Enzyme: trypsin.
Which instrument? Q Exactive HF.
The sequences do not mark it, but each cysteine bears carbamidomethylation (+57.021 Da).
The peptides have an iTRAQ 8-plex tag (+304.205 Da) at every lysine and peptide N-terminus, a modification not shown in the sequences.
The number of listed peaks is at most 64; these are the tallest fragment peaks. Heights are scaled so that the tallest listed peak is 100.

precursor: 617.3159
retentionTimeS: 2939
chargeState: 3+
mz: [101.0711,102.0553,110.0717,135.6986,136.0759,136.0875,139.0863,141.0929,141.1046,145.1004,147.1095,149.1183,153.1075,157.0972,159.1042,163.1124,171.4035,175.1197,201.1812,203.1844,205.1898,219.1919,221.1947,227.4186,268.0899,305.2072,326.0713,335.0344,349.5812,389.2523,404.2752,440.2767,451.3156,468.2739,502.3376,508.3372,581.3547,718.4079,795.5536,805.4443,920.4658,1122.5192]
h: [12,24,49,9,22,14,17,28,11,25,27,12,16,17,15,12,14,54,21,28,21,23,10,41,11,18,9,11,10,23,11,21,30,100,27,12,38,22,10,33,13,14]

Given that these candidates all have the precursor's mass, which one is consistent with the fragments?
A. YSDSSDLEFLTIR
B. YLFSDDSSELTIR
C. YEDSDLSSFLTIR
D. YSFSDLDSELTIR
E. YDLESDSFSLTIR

Candidate B: YLFSDDSSELTIR.

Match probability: 99%
Interpreted peaks:
468.2739 b1
175.1197 y1
581.3547 b2
805.4443 y7
502.3376 y4
102.0553 Imm-E
389.2523 y3
136.0759 Imm-Y
718.4079 y6
440.2767 a1
1122.5192 y10
920.4658 y8